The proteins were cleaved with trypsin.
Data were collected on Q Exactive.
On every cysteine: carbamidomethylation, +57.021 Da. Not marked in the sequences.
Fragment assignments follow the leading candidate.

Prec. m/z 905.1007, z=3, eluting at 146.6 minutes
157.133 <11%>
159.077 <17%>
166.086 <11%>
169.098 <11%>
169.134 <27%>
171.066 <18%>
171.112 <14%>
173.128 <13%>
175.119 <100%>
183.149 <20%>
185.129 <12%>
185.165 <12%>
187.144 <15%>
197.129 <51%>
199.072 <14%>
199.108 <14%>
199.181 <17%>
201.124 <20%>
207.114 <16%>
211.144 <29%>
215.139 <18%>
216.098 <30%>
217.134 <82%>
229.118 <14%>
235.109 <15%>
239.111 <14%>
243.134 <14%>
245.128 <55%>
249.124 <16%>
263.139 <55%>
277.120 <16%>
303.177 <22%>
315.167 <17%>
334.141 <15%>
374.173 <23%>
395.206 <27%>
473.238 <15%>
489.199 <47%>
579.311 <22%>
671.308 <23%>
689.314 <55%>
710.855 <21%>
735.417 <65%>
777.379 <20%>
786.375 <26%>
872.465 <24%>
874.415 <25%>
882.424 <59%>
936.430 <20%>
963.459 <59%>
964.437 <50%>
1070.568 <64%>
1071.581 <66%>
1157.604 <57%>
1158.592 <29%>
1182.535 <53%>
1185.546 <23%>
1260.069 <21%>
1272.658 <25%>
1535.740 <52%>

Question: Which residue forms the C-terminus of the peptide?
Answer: R, arginine.

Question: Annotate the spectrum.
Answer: 175.119 y1; 303.177 y3; 735.417 y7; 872.465 y8; 1070.568 y10; 1157.604 y11; 579.311 y11²⁺; 963.459 y17²⁺; 1185.546 y21²⁺; 197.129 b2; 473.238 b4; 689.314 b6; 671.308 b6-H2O; 169.134 a2; 374.173 int. PFE; 489.199 int. PFED

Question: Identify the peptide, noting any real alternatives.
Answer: {"VPFEDTVYDIDFDSPTHGYIVGAR": "near certain, 99%"}

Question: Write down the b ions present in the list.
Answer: b2, b4 and b6.

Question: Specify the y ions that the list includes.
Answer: y1, y3, y7, y8, y10, y11, y17 and y21.